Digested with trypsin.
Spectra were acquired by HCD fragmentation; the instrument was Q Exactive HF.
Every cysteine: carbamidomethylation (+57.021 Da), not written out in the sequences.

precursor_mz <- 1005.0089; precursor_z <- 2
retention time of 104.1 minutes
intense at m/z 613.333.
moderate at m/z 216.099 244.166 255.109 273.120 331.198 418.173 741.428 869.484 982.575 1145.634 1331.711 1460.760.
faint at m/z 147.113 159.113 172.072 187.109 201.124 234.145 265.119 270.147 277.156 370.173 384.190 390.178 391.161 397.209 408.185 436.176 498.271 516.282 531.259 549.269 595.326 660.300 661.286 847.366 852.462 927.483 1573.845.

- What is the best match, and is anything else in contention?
  GNTYLEWYLQKPGQSPK
Conf.: 99%
Other possibilities: none

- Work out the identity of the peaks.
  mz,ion
613.333,y6
1145.634,y10
216.099,int NT
741.428,y7
982.575,y9
273.120,b3
1331.711,y11
255.109,b3-18
244.166,y2
331.198,y3
418.173,b4-18
1460.760,y12
869.484,y8
852.462,y8-17
370.173,int PGQS
661.286,b6-17
172.072,b2
147.113,y1
660.300,b6-18
595.326,y6-18
516.282,y5
847.366,b7-17
498.271,y5-18
265.119,int TY
531.259,b5-18
549.269,b5
1573.845,y13
277.156,int YL

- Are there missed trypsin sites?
  None present.

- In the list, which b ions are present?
  b2, b3 and b5.

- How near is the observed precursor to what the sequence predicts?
  Compared with the calculated m/z (1005.0100), the error amounts to -1.1 ppm.